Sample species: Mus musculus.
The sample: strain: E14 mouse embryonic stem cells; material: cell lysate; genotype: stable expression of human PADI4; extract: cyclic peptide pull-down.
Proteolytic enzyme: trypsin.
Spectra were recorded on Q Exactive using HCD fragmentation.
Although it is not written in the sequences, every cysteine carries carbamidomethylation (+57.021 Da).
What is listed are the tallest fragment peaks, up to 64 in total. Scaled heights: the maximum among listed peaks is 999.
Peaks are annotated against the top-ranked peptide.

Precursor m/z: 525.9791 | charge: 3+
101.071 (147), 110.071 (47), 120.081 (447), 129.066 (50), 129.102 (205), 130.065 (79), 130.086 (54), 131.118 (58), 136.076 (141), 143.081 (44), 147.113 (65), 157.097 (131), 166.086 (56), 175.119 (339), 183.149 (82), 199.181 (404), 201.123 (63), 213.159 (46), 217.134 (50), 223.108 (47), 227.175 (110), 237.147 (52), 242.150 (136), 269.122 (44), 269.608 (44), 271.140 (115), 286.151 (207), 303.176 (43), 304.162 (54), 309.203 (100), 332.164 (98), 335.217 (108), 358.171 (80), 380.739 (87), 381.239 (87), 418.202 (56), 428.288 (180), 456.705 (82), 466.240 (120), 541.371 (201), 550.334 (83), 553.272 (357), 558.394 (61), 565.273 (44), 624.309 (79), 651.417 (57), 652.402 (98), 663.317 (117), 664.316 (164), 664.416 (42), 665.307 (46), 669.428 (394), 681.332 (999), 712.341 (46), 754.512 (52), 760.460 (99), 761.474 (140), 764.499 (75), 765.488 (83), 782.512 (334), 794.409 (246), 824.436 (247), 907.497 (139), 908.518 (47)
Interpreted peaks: y(1) 175.119; y(2) 303.176; y(3) 466.240; y(4) 553.272; y(5) 681.332; y(6) 794.409; y(7) 907.497; b(4) 428.288; b(5) 541.371; b(6) 669.428; b(6)++ 335.217; b(7) 782.512; y(2)-NH3 286.151; y(5)-H2O 663.317; y(5)-H2O++ 332.164; b(6)-H2O 651.417; b(6)-NH3 652.402; b(7)-H2O 764.499; b(7)-NH3 765.488; a(7) 754.512; int. LI-CO 199.181; int. SL 201.123; int. LV 213.159; int. LI 227.175; int. LQ 242.150; Q immonium 101.071; Y immonium 136.076
Possible sequences:
1. KSLVLQLIQSYQR | confident
Chemical formula: C71H122N20O20
Calculated monoisotopic mass: 1574.9144 Da
Mass error: +0.7 ppm
Explained intensity: 62%
Bond coverage: 9 of 12
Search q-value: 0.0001
Protein: Sentrin-specific protease 3 (Senp3, Q9EP97)
Species: Mus musculus
Order taken from the database: K1-V4